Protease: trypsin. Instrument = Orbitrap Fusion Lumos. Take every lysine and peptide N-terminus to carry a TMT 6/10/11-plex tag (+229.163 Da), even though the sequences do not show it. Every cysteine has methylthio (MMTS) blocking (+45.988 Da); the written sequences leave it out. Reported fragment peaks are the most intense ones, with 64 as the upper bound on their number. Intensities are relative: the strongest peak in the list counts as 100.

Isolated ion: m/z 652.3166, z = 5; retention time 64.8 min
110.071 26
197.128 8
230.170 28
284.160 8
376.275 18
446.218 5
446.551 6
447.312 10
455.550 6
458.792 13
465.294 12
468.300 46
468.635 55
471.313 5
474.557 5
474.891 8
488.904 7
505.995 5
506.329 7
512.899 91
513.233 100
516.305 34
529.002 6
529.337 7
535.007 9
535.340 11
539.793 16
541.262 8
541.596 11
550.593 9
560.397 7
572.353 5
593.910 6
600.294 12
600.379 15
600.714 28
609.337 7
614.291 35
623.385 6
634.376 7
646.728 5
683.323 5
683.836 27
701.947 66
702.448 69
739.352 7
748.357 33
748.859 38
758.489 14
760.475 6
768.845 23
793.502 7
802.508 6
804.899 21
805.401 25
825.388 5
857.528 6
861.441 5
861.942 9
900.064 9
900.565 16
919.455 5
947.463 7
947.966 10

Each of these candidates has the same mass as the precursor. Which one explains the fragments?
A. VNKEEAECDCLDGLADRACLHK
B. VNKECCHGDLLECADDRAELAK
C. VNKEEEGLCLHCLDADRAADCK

The answer is B. Series b and y, matched ions: 2 for A, 22 for B and 2 for C.

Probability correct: 0.99
Peak identities: {"513.23": "b_9^3+ M+1", "512.90": "b_9^3+", "748.86": "y_11^2+ M+1", "614.29": "b_6^2+", "516.31": "y_7^2+", "748.36": "y_11^2+", "230.17": "cleaved tag", "683.84": "y_10^2+", "110.07": "imm(H)", "805.40": "y_12^2+ M+1", "768.85": "b_9^2+", "804.90": "y_12^2+", "376.28": "y_1", "539.79": "b_5^2+", "458.79": "y_6^2+", "465.29": "b_4^2+", "447.31": "y_2", "947.97": "y_15^2+ M+1", "861.94": "y_13^2+ M+1", "900.06": "b_19^3+", "550.59": "b_10^3+", "474.89": "b_8^3+ M+1", "609.34": "y_9^2+", "739.35": "y_11-H2O^2+", "947.46": "y_15^2+", "560.40": "y_3", "455.55": "b_7^3+", "760.48": "y_5", "861.44": "y_13^2+", "474.56": "b_8^3+", "825.39": "b_10^2+"}